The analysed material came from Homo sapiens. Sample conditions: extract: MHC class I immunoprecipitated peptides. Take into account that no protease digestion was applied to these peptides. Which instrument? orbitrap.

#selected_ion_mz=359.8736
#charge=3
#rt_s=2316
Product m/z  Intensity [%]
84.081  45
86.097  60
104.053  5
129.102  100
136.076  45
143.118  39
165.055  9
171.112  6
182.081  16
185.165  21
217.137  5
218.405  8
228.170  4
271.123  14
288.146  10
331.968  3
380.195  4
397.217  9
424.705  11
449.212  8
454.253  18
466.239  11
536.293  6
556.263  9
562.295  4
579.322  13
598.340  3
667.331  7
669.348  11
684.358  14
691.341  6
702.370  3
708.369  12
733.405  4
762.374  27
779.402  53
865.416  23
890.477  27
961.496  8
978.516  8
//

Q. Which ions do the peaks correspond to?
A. immonium L/I = 86.10 | y6 = 779.40 | immonium Y = 136.08 | immonium K-NH3 = 84.08 | a2 = 143.12 | y7-NH3 = 890.48 | y6-NH3 = 762.37 | y7²⁺ = 454.25 | y1 = 182.08 | y4 = 579.32 | y5 = 708.37 | y3 = 466.24 | y3-NH3 = 449.21 | b2 = 171.11 | y5-NH3 = 691.34 | y4-NH3 = 562.30 | int(VK) = 228.17

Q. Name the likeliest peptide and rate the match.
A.
#1 AVKAELRQY: 0.99

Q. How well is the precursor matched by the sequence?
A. Calculated m/z 359.8732 implies an error of +1.0 ppm.

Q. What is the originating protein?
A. Serine/threonine-protein phosphatase 2A 65 kDa regulatory subunit A alpha isoform (PPP2R1A, P30153), residues 161 to 169.

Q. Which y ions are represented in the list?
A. y1, y3, y4, y5, y6 and y7.